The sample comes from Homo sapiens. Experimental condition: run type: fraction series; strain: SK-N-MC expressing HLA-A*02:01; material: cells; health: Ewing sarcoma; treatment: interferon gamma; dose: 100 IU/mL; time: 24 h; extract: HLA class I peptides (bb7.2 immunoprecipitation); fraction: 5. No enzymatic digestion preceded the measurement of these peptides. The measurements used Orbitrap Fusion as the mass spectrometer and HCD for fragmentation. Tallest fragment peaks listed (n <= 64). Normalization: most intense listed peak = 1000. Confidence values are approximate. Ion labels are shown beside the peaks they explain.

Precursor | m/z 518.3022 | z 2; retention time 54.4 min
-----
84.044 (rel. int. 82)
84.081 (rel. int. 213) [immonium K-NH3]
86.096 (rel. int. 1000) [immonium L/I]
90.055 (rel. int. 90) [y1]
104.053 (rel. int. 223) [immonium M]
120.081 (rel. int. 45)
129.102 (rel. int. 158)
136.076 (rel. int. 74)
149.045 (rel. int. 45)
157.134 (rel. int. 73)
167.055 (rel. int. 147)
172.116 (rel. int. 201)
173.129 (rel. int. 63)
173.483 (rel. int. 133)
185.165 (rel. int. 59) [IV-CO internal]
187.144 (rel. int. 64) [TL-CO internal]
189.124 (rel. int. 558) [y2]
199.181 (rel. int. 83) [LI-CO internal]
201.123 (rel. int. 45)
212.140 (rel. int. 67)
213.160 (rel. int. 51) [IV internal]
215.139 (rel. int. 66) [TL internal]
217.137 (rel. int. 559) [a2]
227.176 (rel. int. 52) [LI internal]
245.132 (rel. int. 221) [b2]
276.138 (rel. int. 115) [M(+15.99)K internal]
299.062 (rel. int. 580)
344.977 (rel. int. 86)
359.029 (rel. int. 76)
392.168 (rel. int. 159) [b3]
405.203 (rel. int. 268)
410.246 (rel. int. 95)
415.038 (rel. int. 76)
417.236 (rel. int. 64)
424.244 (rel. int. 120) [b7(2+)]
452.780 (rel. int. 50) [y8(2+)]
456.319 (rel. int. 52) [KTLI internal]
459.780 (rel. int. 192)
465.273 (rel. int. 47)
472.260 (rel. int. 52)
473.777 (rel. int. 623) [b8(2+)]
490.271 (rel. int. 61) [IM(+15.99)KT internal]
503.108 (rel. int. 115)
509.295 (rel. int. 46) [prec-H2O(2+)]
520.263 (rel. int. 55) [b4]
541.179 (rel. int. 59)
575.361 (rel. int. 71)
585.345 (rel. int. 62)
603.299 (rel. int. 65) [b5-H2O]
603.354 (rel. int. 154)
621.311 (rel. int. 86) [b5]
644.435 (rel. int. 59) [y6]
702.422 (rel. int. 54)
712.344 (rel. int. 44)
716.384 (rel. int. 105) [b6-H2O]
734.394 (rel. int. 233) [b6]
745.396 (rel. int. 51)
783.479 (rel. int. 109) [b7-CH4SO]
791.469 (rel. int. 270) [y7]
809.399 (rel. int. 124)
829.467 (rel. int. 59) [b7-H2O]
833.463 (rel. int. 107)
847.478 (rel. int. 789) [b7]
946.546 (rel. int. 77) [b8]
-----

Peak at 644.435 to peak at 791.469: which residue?
The difference is 147.034, which corresponds to methionine (M) with oxidation, residue mass 147.035.

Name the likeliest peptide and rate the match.
MIM(+15.99)KTLIVA (confidence 99%)

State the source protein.
E3 ubiquitin-protein ligase MARCHF6 (MARCHF6, O60337), residues 716 to 724.